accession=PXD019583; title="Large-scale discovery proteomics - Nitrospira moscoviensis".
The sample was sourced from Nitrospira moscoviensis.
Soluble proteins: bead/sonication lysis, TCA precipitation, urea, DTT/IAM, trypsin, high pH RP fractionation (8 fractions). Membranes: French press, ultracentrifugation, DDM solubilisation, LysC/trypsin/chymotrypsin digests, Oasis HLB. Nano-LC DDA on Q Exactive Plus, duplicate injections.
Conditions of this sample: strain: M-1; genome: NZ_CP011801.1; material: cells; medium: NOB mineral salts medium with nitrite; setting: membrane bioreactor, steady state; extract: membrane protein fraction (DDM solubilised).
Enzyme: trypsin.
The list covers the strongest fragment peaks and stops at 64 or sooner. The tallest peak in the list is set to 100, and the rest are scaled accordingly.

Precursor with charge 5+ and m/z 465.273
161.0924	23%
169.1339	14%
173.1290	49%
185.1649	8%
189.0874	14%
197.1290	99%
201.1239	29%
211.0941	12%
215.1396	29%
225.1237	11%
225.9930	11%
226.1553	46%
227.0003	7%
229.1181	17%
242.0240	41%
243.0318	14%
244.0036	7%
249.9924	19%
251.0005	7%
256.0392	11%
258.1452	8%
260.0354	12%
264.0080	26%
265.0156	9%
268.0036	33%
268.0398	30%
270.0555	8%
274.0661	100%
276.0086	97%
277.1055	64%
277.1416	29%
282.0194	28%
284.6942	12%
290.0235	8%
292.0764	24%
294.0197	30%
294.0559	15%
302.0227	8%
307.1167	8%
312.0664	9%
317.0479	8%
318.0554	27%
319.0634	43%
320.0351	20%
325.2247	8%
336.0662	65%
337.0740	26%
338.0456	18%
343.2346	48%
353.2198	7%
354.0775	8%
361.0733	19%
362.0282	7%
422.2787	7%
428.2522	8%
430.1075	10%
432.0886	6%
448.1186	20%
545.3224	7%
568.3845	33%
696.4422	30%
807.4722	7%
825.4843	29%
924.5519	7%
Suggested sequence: ELTSLGLKEAKDLVEGAPKPVK
Chance of being right: 60%
Measured neutral mass: 2321.329 Da
Matched peaks: 343.2346 is y_3, 568.3845 is y_5, 696.4422 is y_7, 215.1396 is a_2, 825.4843 is y_8, 284.6942 is y_5++, 225.1237 is b_2-H2O, 325.2247 is y_3-H2O, 807.4722 is y_8-H2O, 924.5519 is y_9